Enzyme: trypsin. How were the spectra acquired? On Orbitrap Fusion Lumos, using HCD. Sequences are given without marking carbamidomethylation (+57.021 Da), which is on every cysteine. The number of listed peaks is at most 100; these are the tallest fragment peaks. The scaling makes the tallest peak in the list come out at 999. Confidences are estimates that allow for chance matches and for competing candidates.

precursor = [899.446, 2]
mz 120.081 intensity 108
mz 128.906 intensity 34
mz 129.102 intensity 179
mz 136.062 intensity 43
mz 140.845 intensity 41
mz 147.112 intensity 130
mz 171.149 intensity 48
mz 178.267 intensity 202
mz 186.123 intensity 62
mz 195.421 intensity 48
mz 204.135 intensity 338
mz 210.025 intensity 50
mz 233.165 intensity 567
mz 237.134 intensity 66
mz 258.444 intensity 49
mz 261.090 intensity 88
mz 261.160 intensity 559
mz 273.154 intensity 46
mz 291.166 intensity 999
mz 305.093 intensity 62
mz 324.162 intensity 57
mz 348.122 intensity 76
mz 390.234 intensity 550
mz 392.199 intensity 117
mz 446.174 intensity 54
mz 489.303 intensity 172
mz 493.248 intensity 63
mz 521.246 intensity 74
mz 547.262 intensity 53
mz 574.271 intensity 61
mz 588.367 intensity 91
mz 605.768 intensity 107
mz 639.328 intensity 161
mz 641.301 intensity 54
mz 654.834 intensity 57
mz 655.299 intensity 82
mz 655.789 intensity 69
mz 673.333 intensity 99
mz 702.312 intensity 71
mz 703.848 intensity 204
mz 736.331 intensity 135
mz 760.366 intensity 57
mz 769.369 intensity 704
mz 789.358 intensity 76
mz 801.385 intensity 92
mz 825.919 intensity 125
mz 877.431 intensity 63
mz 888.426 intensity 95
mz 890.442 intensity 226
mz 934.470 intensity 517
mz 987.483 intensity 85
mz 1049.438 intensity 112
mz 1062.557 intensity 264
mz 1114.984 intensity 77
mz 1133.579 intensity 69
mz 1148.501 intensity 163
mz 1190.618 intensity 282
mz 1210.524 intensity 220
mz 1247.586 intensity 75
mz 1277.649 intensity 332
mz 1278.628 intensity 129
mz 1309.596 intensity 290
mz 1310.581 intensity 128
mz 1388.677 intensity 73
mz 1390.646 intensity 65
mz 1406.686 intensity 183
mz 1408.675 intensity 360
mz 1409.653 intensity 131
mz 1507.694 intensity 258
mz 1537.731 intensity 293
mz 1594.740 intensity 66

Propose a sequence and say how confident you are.
FIMESGAKGCEVVVSGK (99%)

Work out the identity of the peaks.
y3 at 291.166, y15(2+) at 769.369, a2 at 233.165, b2 at 261.160, y4 at 390.234, y9 at 934.470, b13 at 1408.675, y2 at 204.135, y13 at 1277.649, y15 at 1537.731, b12 at 1309.596, y12 at 1190.618, y10 at 1062.557, parent-H2O(2+) at 890.442, b11 at 1210.524, y14(2+) at 703.848, y14 at 1406.686, y1-H2O at 129.102, y5 at 489.303, y13(2+) at 639.328, b7 at 736.331, y1 at 147.112, y16(2+) at 825.919, b3 at 392.199, Imm-F at 120.081, b11(2+) at 605.768, y6 at 588.367, int(ME) at 261.090, b12(2+) at 655.299, int(MES) at 348.122, b15-NH3(2+) at 789.358, b4 at 521.246, y14-H2O at 1388.677, y11 at 1133.579, b15 at 1594.740, b13-H2O at 1390.646, a4 at 493.248, y8 at 877.431, y2-H2O at 186.123, y15-H2O(2+) at 760.366, y3-H2O at 273.154